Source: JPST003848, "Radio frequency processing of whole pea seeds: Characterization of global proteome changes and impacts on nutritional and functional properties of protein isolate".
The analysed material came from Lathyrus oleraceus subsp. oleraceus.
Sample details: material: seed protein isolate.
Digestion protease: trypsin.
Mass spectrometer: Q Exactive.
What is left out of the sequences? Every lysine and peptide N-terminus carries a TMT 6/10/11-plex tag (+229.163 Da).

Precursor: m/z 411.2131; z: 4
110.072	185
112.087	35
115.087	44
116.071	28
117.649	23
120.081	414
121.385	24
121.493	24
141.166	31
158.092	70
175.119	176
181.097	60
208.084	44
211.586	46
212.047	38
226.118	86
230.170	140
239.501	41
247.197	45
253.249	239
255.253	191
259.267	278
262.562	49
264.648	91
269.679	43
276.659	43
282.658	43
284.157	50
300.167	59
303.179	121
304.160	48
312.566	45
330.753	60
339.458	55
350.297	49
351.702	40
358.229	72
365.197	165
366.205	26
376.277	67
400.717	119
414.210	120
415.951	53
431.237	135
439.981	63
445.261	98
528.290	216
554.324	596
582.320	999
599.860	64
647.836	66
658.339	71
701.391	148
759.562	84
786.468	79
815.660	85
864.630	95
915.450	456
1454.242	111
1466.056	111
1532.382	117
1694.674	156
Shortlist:
1. QSHFADAQPQQR (0.99)
Mods: only the fixed ones
Chemical formula: C67[13C]4H109N22[15N]O22
Calculated monoisotopic mass: 1640.8222 Da
Mass error: +0.7 ppm
Matched intensity: 58%
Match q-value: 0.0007
Observed mass: 1640.823 Da
Fragment matches:
110.072	185 (Imm-H)
112.087	35 (Imm-R-NH3)
115.087	44 (unknown)
116.071	28 (unknown)
117.649	23 (unknown)
120.081	414 (Imm-F)
121.385	24 (unknown)
121.493	24 (unknown)
141.166	31 (unknown)
158.092	70 (y1-NH3)
175.119	176 (y1)
181.097	60 (unknown)
208.084	44 (unknown)
211.586	46 (unknown)
212.047	38 (unknown)
226.118	86 (internal QP)
230.170	140 (intact tag)
239.501	41 (unknown)
247.197	45 (unknown)
253.249	239 (unknown)
255.253	191 (unknown)
259.267	278 (unknown)
262.562	49 (unknown)
264.648	91 (y4++)
269.679	43 (unknown)
276.659	43 (unknown)
282.658	43 (b3-H2O++)
284.157	50 (unknown)
300.167	59 (unknown)
303.179	121 (y2)
304.160	48 (unknown)
312.566	45 (unknown)
330.753	60 (unknown)
339.458	55 (unknown)
350.297	49 (unknown)
351.702	40 (unknown)
358.229	72 (b1)
365.197	165 (b4++)
366.205	26 (unknown)
376.277	67 (unknown)
400.717	119 (b5++)
414.210	120 (y3-NH3)
415.951	53 (unknown)
431.237	135 (y3)
439.981	63 (unknown)
445.261	98 (b2)
528.290	216 (y4)
554.324	596 (a3)
582.320	999 (b3)
599.860	64 (unknown)
647.836	66 (unknown)
658.339	71 (unknown)
701.391	148 (unknown)
759.562	84 (unknown)
786.468	79 (unknown)
815.660	85 (unknown)
864.630	95 (unknown)
915.450	456 (b6)
1454.242	111 (unknown)
1466.056	111 (unknown)
1532.382	117 (unknown)
1694.674	156 (unknown)